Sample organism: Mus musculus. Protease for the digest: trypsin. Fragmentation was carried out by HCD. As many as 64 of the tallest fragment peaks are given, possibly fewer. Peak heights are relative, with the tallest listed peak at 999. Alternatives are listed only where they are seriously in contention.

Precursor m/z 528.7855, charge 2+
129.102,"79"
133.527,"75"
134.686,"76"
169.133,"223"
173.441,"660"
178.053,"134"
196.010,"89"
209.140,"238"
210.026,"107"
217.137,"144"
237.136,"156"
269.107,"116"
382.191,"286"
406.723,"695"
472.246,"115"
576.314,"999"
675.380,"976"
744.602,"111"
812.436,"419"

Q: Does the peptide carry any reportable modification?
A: Negative.

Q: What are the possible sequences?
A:
1) LMHVSNLSR	99%

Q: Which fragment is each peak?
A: 209.140: internal HV-CO | 217.137: a2 | 237.136: internal HV | 269.107: internal MH | 382.191: b3 | 406.723: y7++ | 472.246: y8++ | 576.314: y5 | 675.380: y6 | 812.436: y7

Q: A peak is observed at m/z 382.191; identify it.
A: The peak at m/z 382.191 is assigned to b3, which represents the first 3 residues (LMH), charge 1+.

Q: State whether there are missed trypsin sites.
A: No.

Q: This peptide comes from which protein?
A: Ankycorbin (Rai14, Q9EP71), residues 683 to 691.

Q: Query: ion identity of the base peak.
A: Assignment for m/z 576.314: y5, i.e. the last 5 residues (SNLSR), charge 1+.